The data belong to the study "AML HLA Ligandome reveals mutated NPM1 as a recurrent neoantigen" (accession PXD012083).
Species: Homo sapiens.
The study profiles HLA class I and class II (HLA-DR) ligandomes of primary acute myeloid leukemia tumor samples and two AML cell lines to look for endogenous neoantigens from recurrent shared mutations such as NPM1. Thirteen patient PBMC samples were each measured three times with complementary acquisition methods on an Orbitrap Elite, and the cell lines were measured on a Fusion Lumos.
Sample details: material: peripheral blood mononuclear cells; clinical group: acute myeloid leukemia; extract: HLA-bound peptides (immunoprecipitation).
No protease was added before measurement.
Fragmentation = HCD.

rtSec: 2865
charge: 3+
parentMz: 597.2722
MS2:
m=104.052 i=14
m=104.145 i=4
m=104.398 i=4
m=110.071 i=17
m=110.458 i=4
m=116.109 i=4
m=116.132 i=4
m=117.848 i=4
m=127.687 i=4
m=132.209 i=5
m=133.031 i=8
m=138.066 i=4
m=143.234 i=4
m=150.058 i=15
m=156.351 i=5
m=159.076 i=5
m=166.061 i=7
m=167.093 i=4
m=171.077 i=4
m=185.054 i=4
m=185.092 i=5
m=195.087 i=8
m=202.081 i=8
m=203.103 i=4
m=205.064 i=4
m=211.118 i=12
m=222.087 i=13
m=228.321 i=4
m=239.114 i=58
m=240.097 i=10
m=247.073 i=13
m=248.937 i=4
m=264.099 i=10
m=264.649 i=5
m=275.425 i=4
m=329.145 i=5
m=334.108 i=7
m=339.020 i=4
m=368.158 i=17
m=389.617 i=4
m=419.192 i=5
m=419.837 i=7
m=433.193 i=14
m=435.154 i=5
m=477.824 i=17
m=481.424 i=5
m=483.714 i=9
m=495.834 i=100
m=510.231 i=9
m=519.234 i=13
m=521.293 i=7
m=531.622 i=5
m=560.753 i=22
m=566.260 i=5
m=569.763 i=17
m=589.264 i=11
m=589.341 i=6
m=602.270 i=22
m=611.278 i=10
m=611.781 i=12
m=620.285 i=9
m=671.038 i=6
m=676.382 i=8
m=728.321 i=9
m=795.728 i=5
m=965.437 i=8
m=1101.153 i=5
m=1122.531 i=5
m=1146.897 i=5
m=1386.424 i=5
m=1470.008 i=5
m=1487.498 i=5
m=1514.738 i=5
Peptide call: THETGTTHTATTVTSNM (confidence 99%)
Precursor error: -0.0 ppm
Bond coverage: 10 of 16
From protein: Host cell factor 1 (HCFC1, P51610)
Taxon: Homo sapiens
Order not fixed by the main ion series: T1-H2, T4-T7, V13-S15
Assignments: {"150.06": "y1", "264.10": "y2", "239.11": "b2", "368.16": "b3", "728.32": "b7", "433.19": "b8++", "483.71": "b9++", "519.23": "b10++", "569.76": "b11++", "620.29": "b12++", "247.07": "y2-NH3", "334.11": "y3-NH3", "435.15": "y4-NH3", "510.23": "b10-H2O++", "560.75": "b11-H2O++", "611.28": "b12-H2O++", "211.12": "a2", "104.05": "imm(M)", "110.07": "imm(H)", "611.78": "b12-H2O++ isotope"}